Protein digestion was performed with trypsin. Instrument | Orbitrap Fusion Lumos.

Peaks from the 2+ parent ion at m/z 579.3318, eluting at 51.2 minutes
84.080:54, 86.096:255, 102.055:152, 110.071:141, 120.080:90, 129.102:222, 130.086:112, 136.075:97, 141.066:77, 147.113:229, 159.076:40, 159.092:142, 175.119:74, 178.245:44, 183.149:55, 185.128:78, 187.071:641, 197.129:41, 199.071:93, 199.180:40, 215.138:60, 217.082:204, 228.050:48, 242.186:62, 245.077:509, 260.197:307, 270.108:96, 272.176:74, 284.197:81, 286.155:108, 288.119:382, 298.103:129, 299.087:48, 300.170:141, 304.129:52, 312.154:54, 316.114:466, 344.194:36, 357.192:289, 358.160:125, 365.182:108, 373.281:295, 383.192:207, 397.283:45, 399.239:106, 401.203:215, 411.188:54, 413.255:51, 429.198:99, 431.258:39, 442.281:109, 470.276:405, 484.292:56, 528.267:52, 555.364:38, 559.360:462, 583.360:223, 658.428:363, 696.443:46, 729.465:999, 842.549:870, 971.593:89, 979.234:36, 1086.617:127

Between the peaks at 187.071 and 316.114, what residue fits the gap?
A difference of 129.043 is observed; it matches glutamate (E), residue mass 129.043.

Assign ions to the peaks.
- y1 +K, 147.113
- y2 +L, 260.197
- y3 +L, 373.281
- y4 +W, 559.360
- y5 +V, 658.428
- y6 +A, 729.465
- y7 +I, 842.549
- y8 +E, 971.593
- y9 +D, 1086.617
- b2 +AD, 187.071
- b3 +E, 316.114
- b4 +I, 429.198
- y1-H2O, 129.102
- y1-NH3, 130.086
- y2-H2O, 242.186
- b3-H2O, 298.103
- b4-H2O, 411.188
- a2, 159.076
- a3, 288.119
- a4, 401.203
- internal IA, 185.128
- internal DE-CO, 217.082
- internal DE, 245.077
- internal WL-CO, 272.176
- internal IAV, 284.197
- internal VW, 286.155
- internal WL, 300.170
- internal AVW, 357.192
- internal DEI, 358.160
- internal VWL, 399.239
- internal WLL, 413.255
- internal IAVW, 470.276
- immonium K-NH3, 84.080
- immonium L/I, 86.096
- immonium E, 102.055
- immonium W, 159.092

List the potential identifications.
ADEIAVWLLK
Confidence in the match: very high
Other candidates: -

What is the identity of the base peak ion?
That's y6 at m/z 729.465, in other words the last 6 residues (AVWLLK), charge 1+.

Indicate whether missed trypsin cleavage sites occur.
No.